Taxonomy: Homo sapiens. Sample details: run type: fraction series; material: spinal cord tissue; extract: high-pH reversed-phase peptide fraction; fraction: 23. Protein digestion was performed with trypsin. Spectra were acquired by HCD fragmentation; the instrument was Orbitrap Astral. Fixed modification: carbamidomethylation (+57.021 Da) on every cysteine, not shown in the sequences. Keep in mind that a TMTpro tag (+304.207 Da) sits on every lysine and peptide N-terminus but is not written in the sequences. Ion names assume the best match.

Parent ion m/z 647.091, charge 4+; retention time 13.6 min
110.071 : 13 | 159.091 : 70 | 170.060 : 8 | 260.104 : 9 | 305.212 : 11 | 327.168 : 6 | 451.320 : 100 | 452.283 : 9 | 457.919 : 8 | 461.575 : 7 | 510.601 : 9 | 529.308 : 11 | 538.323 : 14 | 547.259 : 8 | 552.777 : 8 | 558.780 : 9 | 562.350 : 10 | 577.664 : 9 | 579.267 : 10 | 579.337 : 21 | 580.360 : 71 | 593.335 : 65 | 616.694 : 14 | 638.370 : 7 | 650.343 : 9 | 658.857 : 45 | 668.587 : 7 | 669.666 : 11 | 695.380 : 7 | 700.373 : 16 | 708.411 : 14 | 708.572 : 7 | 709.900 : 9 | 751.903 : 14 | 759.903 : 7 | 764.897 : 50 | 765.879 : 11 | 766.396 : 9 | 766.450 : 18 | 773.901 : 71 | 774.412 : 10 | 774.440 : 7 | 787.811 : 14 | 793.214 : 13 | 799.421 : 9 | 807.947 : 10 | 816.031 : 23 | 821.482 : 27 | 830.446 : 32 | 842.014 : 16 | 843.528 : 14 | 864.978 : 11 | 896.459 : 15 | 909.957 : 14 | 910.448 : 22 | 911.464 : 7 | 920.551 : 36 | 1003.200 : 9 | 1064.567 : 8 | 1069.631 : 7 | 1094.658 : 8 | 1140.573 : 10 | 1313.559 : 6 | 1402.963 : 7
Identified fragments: 451.32 (y1); 580.36 (y2); 766.45 (y3); 452.28 (b1); 821.48 (b4); 920.55 (b5); 529.31 (b6++); 593.34 (b7++); 658.86 (b8++); 773.90 (b10++); 830.45 (b11++); 910.45 (b12++); 562.35 (y2-H2O); 650.34 (b8-NH3++); 700.37 (b9-H2O++); 764.90 (b10-H2O++); 260.10 (int. QM); 110.07 (imm. H); 159.09 (imm. W); 305.21 (intact tag)
Top hit: FQQLVHQMTELCWEK
Probability correct: 0.99
Elemental formula: C104[13C]14H183N25[15N]4O31S2
Cleavages seen: 11 of 14
Protein match: Mitochondrial import inner membrane translocase subunit Tim8 A (TIMM8A, O60220)
Residues: 32-46